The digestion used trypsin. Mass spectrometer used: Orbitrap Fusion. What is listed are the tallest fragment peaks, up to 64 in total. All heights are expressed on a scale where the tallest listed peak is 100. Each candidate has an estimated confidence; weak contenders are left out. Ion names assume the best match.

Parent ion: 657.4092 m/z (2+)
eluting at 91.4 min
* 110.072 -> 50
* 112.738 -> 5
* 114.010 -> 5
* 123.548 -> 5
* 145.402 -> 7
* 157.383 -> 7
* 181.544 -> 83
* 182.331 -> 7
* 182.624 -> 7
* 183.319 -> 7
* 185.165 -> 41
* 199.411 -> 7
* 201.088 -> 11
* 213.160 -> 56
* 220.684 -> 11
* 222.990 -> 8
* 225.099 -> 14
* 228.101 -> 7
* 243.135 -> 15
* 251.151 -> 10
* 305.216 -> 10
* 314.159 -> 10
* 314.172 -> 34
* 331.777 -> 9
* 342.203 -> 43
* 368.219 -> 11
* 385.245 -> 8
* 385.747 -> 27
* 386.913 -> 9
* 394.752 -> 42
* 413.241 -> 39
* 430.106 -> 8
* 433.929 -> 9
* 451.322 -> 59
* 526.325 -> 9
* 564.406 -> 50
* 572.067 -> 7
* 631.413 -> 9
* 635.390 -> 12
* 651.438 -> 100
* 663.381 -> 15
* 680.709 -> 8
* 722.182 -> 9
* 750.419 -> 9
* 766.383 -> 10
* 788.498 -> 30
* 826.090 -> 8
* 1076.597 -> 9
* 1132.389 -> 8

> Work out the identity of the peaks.
y1 451.322; y2 564.406; y3 651.438; y4 788.498; y4++ 394.752; b2 213.160; b3 342.203; b4 413.241; b5 526.325; b6 663.381; b7 750.419; y4-H2O++ 385.747; a2 185.165; a4 385.245; a6 635.390; internal-EA 201.088; internal-HS 225.099; internal-LE 243.135; internal-LH 251.151; internal-LEA 314.172; imm. H 110.072; tag ion 305.216

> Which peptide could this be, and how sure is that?
VLEALHSIK[+304.2071]
Probability correct: 0.99